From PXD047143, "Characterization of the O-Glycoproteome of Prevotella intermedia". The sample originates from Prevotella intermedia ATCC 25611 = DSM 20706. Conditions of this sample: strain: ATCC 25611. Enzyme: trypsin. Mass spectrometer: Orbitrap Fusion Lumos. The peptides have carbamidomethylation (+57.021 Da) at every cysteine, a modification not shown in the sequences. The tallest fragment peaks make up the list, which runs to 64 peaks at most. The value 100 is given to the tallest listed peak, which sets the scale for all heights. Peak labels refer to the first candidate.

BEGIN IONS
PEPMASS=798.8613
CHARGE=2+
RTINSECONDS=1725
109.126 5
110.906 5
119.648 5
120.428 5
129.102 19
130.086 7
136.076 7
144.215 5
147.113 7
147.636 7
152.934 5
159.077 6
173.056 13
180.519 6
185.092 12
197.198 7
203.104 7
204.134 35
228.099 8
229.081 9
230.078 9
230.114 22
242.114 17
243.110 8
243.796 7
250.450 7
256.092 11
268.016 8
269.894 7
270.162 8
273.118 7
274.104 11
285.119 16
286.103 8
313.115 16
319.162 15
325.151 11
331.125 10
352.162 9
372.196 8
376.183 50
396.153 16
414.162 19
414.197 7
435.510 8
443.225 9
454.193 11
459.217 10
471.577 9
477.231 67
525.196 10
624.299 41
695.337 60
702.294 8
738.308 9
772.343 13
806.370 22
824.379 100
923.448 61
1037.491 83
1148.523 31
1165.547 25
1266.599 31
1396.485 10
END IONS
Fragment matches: y1-H2O at 129.10, y1-NH3 at 130.09, y1 at 147.11, int GT at 159.08, b2 at 173.06, int TT-H2O at 185.09, int TT at 203.10, y2 at 204.13, b3 at 230.08, int TQ at 230.11, int QN at 243.11, int DGT-H2O at 256.09, int DGT at 274.10, b4-H2O at 313.12, y3 at 319.16, b4 at 331.13, y4 at 376.18, b5-H2O at 414.16, int NVEA at 414.20, int TQNV at 443.23, y5-H2O at 459.22, y5 at 477.23, y6 at 624.30, y7 at 695.34, y8-H2O at 806.37, y8 at 824.38, y9 at 923.45, y10 at 1037.49, y11-NH3 at 1148.52, y11 at 1165.55, y12 at 1266.60
First choice: GDGTTQNVEAFTGN[+0.9840]GK
How sure: 0.99
PTMs: deamidation on N14 | Chemical formula: C65H101N19O28 | Mass error: +1.1 ppm | Bonds covered: 14 of 15 | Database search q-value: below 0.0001